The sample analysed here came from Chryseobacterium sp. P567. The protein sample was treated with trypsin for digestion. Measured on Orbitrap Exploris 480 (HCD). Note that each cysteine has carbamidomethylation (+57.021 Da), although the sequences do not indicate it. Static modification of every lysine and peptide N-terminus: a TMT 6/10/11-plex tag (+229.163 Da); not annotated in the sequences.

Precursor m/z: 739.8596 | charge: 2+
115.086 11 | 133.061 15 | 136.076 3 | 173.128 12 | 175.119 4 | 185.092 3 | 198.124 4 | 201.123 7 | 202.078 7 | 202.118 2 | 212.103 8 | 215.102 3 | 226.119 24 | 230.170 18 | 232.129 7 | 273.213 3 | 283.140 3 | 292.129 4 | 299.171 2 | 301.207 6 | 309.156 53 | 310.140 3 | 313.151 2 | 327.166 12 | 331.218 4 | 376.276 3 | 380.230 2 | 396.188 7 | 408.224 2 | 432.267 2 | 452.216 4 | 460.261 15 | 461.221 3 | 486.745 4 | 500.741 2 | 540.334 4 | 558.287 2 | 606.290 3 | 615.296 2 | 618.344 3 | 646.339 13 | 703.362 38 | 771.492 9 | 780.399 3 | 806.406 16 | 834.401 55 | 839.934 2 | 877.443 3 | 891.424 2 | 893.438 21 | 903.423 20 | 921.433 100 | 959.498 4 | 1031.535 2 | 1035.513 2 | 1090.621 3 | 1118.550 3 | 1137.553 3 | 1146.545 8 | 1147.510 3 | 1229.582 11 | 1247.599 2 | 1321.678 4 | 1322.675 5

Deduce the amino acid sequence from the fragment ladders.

Precursor m/z 739.8596 at 2+ works out to 1477.705 Da neutral mass.

Here is the y series, read from the C-terminus and starting from water plus a proton (19.018):
y1 133.061: +114.043 = N
y2 232.129: +99.068 = V
y 558.287: +326.158 = a stretch of undetermined residues
Last y -> MH+ (whole peptide): 920.42 = a stretch of undetermined residues

Start at 1.007 (a proton) and follow the b series from the N-terminus:
b1 331.218: +330.211 = T with the terminal +229.16
b2 460.261: +129.043 = E
b3 646.339: +186.078 = W
b4 703.362: +57.023 = G
b5 834.401: +131.039 = M
b6 921.433: +87.032 = S
b8 1146.545: +225.112 = a gap that may be P + Q (this step gives no order)
b9 1247.599: +101.054 = T
Interval from the last b ion to the full peptide (MH+ less H2O): 213.10 = a gap that may be N + V (this step gives no order)

Combined: TEWGMS[gap 225.112]TVN. These steps give only the mass of each gap.

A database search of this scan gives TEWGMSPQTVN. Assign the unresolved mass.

225.112: PQ, 225.111 by calculation
Total: 1477.707 Da calculated, 1477.705 Da from the precursor.

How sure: almost certain, 99%
Annotation:
921.433,b6
834.401,b5
309.156,PQT-H2O internal
703.362,b4
226.119,PQ internal
893.438,a6
903.423,b6-H2O
230.170,whole tag
806.406,a5
460.261,b2
133.061,y1
646.339,b3
327.166,PQT internal
173.128,TV-CO internal
1229.582,b9-H2O
1146.545,b8
201.123,TV internal
232.129,y2
331.218,b1
198.124,PQ-CO internal
1118.550,a8
618.344,a3
185.092,SP internal
215.102,y2-NH3
558.287,y5
432.267,a2
313.151,SPQ internal
1247.599,b9